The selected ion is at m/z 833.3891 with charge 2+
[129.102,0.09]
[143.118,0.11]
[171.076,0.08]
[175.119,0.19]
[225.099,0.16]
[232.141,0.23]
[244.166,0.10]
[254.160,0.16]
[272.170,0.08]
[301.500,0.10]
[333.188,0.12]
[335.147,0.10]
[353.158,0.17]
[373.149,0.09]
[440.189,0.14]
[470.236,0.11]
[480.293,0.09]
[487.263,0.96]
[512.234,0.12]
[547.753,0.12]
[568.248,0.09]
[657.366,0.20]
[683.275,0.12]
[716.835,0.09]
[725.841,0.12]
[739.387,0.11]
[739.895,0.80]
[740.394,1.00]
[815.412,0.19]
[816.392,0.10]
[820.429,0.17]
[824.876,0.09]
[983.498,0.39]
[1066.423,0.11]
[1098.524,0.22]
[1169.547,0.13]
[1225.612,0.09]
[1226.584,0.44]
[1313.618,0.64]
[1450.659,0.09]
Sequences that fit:
* (cam)-GTHSGADYYGIPASGR | fair, 70%
* other | speculative, 30%
Precursor neutral mass: 1664.764 Da
Annotation: y_5 = 487.263, y_13 = 1313.618, y_12 = 1226.584, y_9 = 983.498, y_2 = 232.141, y_10 = 1098.524, y_7 = 657.366, y_1 = 175.119, b_3 = 353.158, y_8 = 820.429, int HS = 225.099, b_4 = 440.189, y_11 = 1169.547, y_14^2 = 725.841, b_7 = 683.275, b_10 = 1066.423, y_5-NH3 = 470.236, b_3-H2O = 335.147, parent-NH3^2 = 824.876, y_14-H2O^2 = 716.835, b_6 = 568.248, y_14 = 1450.659

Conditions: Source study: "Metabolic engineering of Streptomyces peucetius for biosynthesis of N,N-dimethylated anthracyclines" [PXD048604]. Sample source (organism): Streptomyces peucetius subsp. caesius. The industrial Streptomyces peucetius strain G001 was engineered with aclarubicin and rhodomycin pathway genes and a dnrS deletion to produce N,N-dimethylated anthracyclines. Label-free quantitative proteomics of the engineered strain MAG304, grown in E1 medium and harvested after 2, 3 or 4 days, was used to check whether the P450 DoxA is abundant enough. Digestion enzyme: trypsin. These are HCD spectra acquired on Q Exactive HF.